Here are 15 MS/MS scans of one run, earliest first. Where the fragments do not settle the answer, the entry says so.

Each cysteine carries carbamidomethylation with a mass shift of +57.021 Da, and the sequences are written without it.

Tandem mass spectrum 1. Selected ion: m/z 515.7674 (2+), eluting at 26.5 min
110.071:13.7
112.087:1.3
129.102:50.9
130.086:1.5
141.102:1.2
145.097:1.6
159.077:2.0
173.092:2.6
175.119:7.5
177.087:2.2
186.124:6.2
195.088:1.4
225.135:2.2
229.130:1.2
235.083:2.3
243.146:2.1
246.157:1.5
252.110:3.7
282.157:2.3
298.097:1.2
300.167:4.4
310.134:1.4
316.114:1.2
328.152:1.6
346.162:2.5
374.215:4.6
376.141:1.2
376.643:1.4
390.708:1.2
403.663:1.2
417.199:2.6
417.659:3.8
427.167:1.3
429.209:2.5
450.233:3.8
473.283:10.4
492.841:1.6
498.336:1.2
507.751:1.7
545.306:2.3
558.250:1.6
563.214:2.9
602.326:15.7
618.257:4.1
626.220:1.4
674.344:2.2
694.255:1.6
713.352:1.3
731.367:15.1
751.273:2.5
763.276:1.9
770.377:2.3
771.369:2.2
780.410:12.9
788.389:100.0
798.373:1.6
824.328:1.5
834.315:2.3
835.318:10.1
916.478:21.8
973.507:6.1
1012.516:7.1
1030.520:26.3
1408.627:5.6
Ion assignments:
175.119 → y1 +R
246.157 → y2 +A
374.215 → y3 +Q
473.283 → y4 +V
602.326 → y5 +E
731.367 → y6 +E
788.389 → y7 +G
916.478 → y8 +K
973.507 → y9 +G
243.146 → b3 +GGK
300.167 → b4 +G
429.209 → b5 +E
558.250 → b6 +E
229.130 → y2-NH3
713.352 → y6-H2O
770.377 → y7-H2O
771.369 → y7-NH3
450.233 → y8-NH3 2+
225.135 → b3-H2O
282.157 → b4-H2O
186.124 → internal GK
316.114 → internal GEE
112.087 → R-NH3 immonium
Shortlist:
1) GGKGEEVQAR (confident, 99%)

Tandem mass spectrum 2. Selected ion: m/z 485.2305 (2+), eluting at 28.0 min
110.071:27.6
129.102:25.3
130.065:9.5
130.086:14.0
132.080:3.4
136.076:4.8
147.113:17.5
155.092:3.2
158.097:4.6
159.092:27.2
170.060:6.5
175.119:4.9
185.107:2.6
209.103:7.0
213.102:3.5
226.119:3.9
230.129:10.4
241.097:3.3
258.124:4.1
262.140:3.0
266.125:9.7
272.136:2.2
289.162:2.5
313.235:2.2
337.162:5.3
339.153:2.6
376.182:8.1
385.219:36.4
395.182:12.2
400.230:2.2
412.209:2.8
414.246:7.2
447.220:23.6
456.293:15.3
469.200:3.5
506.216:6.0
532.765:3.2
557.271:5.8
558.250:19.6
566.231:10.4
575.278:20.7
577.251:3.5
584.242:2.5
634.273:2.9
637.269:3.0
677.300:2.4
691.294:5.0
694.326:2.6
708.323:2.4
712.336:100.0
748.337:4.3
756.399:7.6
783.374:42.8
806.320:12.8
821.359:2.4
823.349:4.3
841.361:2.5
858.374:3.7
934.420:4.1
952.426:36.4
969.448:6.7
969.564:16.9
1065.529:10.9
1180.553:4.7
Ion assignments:
147.113 → y1 +K
262.140 → y2 +D
376.182 → y4 +GG
447.220 → y5 +A
575.278 → y6 +Q
712.336 → y7 +H
783.374 → y8 +A
258.124 → b2 +WA
395.182 → b3 +H
708.323 → b7
823.349 → b8 +D
129.102 → y1-H2O
130.086 → y1-NH3
557.271 → y6-H2O
558.250 → y6-NH3
694.326 → y7-H2O
506.216 → b4-NH3
577.251 → b5-NH3
634.273 → b6-NH3
691.294 → b7-NH3
806.320 → b8-NH3
230.129 → a2
969.448 → prec
209.103 → internal AH
266.125 → internal HQ
337.162 → internal AHQ
110.071 → H immonium
159.092 → W immonium
Shortlist:
1) WAHQAGGDK (confident, 99%)

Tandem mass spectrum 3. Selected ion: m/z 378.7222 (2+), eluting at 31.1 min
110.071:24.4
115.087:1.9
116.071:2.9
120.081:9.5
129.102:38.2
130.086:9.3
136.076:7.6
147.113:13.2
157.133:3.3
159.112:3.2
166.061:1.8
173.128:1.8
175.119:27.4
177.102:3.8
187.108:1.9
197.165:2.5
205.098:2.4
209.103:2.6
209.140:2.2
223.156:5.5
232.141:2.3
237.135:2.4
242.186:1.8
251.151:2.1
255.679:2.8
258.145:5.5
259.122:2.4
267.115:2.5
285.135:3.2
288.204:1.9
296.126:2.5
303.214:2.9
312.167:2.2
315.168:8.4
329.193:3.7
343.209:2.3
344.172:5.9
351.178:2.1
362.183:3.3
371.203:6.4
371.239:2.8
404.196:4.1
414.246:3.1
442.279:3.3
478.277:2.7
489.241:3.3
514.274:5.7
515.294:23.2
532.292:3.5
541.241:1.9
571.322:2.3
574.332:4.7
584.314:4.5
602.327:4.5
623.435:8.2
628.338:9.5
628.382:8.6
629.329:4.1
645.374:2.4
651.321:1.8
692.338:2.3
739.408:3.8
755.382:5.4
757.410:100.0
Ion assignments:
175.119 → y1 +R
232.141 → y2 +G
329.193 → y3 +P
442.279 → y4 +I
571.322 → y5 +E
628.338 → y6 +G
315.168 → b3 +KGE
312.167 → y3-NH3
Shortlist:
1) KGEIPGR (probable, 90%)

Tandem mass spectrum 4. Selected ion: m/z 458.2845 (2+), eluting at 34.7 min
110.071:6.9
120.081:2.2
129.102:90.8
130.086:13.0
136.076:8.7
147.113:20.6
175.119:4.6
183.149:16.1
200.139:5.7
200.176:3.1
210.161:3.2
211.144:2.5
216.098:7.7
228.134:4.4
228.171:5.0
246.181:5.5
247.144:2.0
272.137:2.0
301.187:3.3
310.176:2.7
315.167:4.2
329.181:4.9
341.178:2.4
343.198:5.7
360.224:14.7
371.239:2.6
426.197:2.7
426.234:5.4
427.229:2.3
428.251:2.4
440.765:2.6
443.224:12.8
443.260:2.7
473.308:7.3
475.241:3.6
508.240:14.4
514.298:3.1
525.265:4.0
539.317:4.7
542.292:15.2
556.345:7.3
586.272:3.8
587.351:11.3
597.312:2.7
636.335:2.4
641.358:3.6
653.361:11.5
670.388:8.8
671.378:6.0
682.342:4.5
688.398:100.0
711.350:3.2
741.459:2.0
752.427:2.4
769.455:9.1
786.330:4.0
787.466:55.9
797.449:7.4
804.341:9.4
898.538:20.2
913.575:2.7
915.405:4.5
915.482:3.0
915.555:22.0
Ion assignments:
147.113 → y1 +K
246.181 → y2 +V
360.224 → y3 +N
473.308 → y4 +I
587.351 → y5 +N
688.398 → y6 +T
787.466 → y7 +V
228.171 → b2 +KV
443.260 → b4 +TN
556.345 → b5 +I
670.388 → b6 +N
769.455 → b7 +V
129.102 → y1-H2O
130.086 → y1-NH3
343.198 → y3-NH3
671.378 → y6-NH3
210.161 → b2-H2O
211.144 → b2-NH3
426.234 → b4-NH3
539.317 → b5-NH3
653.361 → b6-NH3
752.427 → b7-NH3
200.176 → a2
741.459 → a7
200.139 → internal NI-CO
216.098 → internal TN
228.134 → internal NI
315.167 → internal VTN
329.181 → internal TNI
428.251 → internal VTNI
443.224 → internal TNIN
Shortlist:
1) KVTNINVK (confident, 99%)

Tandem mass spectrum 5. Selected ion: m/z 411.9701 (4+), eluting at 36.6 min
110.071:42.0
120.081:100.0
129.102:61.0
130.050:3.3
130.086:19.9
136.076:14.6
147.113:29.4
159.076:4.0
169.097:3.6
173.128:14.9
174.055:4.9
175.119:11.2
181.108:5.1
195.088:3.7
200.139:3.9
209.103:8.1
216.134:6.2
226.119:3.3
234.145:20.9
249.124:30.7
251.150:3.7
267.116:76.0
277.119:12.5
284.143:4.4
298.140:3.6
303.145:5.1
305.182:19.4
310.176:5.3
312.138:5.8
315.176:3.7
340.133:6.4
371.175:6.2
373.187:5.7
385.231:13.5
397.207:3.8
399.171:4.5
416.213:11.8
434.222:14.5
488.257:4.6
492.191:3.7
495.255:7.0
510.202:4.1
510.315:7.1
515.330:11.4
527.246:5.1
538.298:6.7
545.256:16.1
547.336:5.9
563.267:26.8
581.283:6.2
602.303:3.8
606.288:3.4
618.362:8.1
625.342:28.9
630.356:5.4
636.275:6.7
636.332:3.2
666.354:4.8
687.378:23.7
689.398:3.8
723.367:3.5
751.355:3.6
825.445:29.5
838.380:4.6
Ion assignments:
147.113 → y1 +K
310.176 → y2 +Y
495.255 → y4 +AN
723.367 → y6 +VE
200.139 → b2 +AK
129.102 → y1-H2O
130.086 → y1-NH3
606.288 → y5-H2O
136.076 → Y immonium
Shortlist:
1) AKPAEAKPEVEANYK (probable, 90%)

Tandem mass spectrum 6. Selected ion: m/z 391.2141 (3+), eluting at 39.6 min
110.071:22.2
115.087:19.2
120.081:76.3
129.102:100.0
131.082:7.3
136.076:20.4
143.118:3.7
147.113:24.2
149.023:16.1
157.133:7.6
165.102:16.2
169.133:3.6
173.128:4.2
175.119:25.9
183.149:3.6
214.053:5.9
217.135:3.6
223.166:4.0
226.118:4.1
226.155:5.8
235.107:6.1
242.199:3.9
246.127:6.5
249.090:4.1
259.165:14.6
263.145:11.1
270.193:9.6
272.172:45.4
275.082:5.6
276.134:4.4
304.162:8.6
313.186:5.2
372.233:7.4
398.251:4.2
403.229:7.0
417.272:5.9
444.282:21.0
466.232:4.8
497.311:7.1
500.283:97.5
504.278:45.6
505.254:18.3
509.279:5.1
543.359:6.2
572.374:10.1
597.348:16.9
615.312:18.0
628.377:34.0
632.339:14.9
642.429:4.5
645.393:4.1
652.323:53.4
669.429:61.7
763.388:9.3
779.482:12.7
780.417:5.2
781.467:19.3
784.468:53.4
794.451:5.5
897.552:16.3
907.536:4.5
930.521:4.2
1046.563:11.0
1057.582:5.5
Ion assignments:
175.119 → y1 +R
304.162 → y2 +E
403.229 → y3 +V
500.283 → y4 +P
628.377 → y5 +K
784.468 → y7 +GV
897.552 → y8 +I
1057.582 → y9 +C
275.082 → b2 +NC
Shortlist:
1) NCIGVKPVER (confident, 99%)

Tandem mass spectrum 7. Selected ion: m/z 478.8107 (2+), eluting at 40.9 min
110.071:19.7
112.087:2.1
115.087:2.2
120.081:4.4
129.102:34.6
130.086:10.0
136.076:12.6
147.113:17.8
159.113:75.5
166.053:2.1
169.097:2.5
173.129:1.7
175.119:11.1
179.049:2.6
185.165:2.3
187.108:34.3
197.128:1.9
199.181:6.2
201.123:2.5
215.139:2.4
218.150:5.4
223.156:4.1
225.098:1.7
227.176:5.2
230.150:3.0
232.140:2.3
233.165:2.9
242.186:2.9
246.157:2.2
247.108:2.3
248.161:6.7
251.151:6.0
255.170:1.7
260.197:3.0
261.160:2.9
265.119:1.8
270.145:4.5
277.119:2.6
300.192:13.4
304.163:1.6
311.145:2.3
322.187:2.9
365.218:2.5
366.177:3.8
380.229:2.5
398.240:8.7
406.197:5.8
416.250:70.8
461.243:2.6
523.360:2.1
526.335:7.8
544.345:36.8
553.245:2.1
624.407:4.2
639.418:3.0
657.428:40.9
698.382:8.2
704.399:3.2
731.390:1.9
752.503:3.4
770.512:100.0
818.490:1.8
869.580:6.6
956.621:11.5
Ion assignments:
147.113 → y1 +K
248.161 → y2 +T
416.250 → y4 +PA
544.345 → y5 +K
657.428 → y6 +L
770.512 → y7 +L
869.580 → y8 +V
187.108 → b2 +SV
300.192 → b3 +L
129.102 → y1-H2O
130.086 → y1-NH3
230.150 → y2-H2O
398.240 → y4-H2O
526.335 → y5-H2O
639.418 → y6-H2O
752.503 → y7-H2O
169.097 → b2-H2O
523.360 → b5-H2O
159.113 → a2
199.181 → internal LL-CO
227.176 → internal LL
242.186 → internal LK
270.145 → internal PAT
Shortlist:
1) SVLLKPATK (confident, 99%)

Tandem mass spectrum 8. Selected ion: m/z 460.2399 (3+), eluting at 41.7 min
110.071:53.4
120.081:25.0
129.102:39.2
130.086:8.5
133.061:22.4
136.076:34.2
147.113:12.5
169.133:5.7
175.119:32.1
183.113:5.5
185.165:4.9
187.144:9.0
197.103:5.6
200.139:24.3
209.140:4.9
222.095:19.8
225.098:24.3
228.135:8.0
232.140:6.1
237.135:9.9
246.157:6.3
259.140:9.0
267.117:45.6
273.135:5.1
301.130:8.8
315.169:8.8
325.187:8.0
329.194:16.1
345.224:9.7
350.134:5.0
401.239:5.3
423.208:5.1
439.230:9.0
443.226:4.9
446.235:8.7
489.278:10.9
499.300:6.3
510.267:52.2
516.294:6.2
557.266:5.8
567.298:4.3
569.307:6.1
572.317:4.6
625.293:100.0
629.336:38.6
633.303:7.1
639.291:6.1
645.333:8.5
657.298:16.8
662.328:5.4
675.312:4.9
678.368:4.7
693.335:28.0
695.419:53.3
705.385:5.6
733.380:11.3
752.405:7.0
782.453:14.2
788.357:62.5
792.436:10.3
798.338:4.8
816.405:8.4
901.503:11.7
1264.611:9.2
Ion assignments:
175.119 → y1 +R
246.157 → y2 +A
446.235 → y4 +AE
645.333 → y6 +AQ
423.208 → y8 2+ +AE
237.135 → b2 +HV
557.266 → y5-NH3
516.294 → b5-H2O
209.140 → a2
110.071 → H immonium
Shortlist:
1) HVPLSAEAQAEAR (likely, 70%)

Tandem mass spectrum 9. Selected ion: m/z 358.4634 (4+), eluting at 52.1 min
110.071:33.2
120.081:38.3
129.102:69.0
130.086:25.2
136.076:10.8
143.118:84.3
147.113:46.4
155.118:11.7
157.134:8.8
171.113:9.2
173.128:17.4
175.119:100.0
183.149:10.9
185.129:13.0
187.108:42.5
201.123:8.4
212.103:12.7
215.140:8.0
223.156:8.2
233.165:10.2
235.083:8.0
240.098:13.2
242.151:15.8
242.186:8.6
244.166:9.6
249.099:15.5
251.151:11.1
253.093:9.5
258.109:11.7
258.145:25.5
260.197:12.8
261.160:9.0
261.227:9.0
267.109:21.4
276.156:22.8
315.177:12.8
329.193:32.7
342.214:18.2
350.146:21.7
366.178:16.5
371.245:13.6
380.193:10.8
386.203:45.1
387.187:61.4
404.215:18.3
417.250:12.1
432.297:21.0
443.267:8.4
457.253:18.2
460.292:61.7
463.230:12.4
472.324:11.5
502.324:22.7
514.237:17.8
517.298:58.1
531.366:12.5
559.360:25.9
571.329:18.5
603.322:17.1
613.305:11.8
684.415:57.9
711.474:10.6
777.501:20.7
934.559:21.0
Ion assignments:
175.119 → y1 +R
329.193 → y3 +PG
571.329 → y5 +NK
684.415 → y6 +L
934.559 → y8 +HI
171.113 → b2 +IG
143.118 → a2
350.146 → internal PDH
366.178 → internal DHI
463.230 → internal IPDH
110.071 → H immonium
Shortlist:
1) IGIPDHILNKPGR selected as M+1 (confident, 99%)

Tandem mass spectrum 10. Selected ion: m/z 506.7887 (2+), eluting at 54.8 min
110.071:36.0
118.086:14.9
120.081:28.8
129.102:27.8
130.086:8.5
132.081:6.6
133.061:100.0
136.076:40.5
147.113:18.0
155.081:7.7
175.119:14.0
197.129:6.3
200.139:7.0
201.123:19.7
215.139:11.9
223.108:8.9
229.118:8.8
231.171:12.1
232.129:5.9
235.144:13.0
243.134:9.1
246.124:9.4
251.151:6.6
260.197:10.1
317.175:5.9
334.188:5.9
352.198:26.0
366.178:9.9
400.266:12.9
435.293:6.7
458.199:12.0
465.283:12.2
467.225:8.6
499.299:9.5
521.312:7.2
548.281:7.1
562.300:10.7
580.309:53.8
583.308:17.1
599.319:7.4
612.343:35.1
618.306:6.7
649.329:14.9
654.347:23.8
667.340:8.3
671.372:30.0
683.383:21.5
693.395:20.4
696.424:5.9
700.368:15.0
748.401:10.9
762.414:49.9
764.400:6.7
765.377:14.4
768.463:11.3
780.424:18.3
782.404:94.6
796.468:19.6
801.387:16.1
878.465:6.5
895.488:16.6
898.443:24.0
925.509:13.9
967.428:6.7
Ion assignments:
118.086 → y1 +V
231.171 → y2 +L
583.308 → b5
654.347 → b6 +A
782.404 → b7 +Q
895.488 → b8 +L
764.400 → b7-H2O
765.377 → b7-NH3
878.465 → b8-NH3
Shortlist:
1) KPELDAQLV (confident, 98%)

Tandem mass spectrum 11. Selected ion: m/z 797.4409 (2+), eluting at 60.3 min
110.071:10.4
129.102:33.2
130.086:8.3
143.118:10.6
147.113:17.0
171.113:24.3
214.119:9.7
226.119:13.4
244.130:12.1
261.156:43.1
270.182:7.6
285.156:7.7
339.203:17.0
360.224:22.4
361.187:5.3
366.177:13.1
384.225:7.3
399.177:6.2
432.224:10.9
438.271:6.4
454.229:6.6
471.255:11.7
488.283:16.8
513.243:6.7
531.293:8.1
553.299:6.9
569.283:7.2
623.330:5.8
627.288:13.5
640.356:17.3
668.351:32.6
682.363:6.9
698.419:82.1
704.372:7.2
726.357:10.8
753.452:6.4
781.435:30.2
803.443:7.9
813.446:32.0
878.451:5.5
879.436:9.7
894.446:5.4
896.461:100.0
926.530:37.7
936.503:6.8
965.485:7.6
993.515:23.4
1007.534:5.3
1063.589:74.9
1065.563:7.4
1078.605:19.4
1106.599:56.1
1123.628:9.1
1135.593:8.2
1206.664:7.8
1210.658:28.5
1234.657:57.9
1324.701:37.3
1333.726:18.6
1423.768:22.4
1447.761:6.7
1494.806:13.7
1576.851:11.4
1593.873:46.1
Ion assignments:
147.113 → y1 +K
261.156 → y2 +N
360.224 → y3 +V
488.283 → y4 +Q
698.419 → y6 +PI
813.446 → y7 +D
926.530 → y8 +L
1063.589 → y9 +H
1210.658 → y10 +F
1324.701 → y11 +N
1423.768 → y12 +V
1494.806 → y13 +A
171.113 → b2 +VA
270.182 → b3 +V
384.225 → b4 +N
531.293 → b5 +F
668.351 → b6 +H
781.435 → b7 +L
896.461 → b8 +D
993.515 → b9 +P
1106.599 → b10 +I
1234.657 → b11 +Q
1333.726 → b12 +V
1447.761 → b13 +N
129.102 → y1-H2O
130.086 → y1-NH3
244.130 → y2-NH3
471.255 → y4-NH3
878.451 → b8-H2O
879.436 → b8-NH3
143.118 → a2
640.356 → a6
1078.605 → a10
1206.664 → a11
1593.873 → prec
214.119 → internal VN
285.156 → internal AVN
339.203 → internal PIQ
361.187 → internal VNF
366.177 → internal HLD
399.177 → internal NFH
432.224 → internal AVNF
438.271 → internal PIQV
454.229 → internal DPIQ
513.243 → internal FHLD
110.071 → H immonium
Shortlist:
1) VAVNFHLDPIQVNK (confident, 99%)

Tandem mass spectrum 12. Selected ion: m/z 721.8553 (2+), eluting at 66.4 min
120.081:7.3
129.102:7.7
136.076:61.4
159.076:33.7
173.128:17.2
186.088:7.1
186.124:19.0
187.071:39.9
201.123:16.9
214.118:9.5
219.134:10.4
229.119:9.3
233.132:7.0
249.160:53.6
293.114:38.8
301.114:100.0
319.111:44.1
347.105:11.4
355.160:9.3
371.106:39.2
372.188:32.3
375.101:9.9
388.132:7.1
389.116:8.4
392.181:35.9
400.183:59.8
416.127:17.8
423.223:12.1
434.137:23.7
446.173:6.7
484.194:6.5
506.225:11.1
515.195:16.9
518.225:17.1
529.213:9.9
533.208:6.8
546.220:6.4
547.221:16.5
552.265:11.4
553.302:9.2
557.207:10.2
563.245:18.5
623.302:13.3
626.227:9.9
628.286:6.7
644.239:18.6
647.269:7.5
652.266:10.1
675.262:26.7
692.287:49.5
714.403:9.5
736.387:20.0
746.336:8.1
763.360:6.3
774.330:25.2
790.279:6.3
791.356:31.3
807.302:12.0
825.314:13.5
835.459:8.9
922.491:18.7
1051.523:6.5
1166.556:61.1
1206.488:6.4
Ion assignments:
423.223 → y3 +FEK
552.265 → y4 +E
623.302 → y5 +A
736.387 → y6 +L
835.459 → y7 +V
922.491 → y8 +S
1051.523 → y9 +E
1166.556 → y10 +D
392.181 → b3 +YID
129.102 → y1-H2O
249.160 → a2
120.081 → F immonium
136.076 → Y immonium
Shortlist:
1) YIDESVLAEFEK (confident, 99%)

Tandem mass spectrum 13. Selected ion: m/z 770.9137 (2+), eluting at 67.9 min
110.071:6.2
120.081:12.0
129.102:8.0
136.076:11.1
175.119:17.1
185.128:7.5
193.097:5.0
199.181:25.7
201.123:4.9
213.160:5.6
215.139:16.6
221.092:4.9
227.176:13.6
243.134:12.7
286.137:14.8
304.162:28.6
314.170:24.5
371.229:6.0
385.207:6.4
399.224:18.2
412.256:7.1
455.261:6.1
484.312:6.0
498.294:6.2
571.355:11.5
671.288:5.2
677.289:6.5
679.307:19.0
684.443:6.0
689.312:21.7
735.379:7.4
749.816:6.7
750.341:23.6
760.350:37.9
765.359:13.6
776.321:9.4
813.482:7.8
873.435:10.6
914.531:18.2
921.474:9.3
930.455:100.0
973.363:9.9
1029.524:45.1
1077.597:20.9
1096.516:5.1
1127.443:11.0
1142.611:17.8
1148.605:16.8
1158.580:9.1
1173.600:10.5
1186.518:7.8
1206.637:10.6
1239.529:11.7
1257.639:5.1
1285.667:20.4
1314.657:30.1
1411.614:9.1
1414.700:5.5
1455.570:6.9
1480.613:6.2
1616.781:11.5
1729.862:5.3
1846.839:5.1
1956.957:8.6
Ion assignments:
175.119 → y1 +R
571.355 → y5
684.443 → y6 +L
813.482 → y7 +E
914.531 → y8 +T
1077.597 → y9 +Y
1206.637 → y10 +E
221.092 → b2 +GY
193.097 → a2
136.076 → Y immonium
Shortlist:
1) GYLEYTELPLVSR selected as M+1 (probable, 90%)

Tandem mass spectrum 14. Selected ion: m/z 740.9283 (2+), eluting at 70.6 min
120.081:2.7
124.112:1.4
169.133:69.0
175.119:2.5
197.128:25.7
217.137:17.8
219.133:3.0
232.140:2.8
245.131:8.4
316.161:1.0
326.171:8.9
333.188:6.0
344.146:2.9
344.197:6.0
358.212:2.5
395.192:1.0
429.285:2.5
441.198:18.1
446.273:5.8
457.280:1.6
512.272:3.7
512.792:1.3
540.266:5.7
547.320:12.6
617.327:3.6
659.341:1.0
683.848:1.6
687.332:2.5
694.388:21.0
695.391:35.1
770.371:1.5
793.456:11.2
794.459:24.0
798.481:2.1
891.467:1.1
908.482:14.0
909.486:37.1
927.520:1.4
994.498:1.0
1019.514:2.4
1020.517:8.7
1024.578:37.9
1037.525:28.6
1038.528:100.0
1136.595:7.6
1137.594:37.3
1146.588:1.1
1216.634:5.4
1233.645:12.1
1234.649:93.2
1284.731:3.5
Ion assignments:
175.119 → y1 +R
798.481 → y7
927.520 → y8 +E
1024.578 → y9 +P
512.792 → y9 2+
1284.731 → y11 +FI
197.128 → b2 +VP
344.197 → b3 +F
457.280 → b4 +I
169.133 → a2
429.285 → a4
326.171 → internal PEV
358.212 → internal PFI
120.081 → F immonium
Shortlist:
1) VPFIPEVNTVLPR (likely, 65%)

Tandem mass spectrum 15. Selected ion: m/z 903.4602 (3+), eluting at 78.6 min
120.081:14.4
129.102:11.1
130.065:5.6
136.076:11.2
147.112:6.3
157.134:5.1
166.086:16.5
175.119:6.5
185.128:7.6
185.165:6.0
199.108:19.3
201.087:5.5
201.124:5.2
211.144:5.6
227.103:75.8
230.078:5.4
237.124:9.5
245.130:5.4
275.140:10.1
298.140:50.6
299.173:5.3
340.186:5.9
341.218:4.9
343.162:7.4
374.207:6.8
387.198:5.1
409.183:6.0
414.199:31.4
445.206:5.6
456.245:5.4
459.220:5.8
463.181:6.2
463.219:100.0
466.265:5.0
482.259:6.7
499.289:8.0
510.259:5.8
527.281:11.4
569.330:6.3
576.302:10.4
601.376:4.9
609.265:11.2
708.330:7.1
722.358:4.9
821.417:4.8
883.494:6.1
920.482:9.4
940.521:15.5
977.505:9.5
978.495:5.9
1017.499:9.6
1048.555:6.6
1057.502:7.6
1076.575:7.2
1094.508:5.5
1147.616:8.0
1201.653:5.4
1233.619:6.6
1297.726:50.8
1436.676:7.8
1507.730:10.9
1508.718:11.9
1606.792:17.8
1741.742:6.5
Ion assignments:
166.086 → y1 +F
237.124 → y2 +A
463.219 → y4 +PE
576.302 → y5 +I
185.128 → b2 +LA
299.173 → b3 +N
414.199 → b4 +D
527.281 → b5 +I
1057.502 → b10
1017.499 → b20 2+
445.206 → y4-H2O
510.259 → b5-NH3
157.134 → a2
499.289 → a5
298.140 → internal PEA
340.186 → internal IPE
341.218 → internal LAGV
343.162 → internal NDI
409.183 → internal VGHD
120.081 → F immonium
Shortlist:
1) LANDIGCELAGVLVGHDVEAVIPEAF (probable, 90%)

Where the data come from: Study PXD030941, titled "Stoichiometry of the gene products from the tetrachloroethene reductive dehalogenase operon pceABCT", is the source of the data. The proteins were cleaved with trypsin. Instrument used: Orbitrap Exploris 480.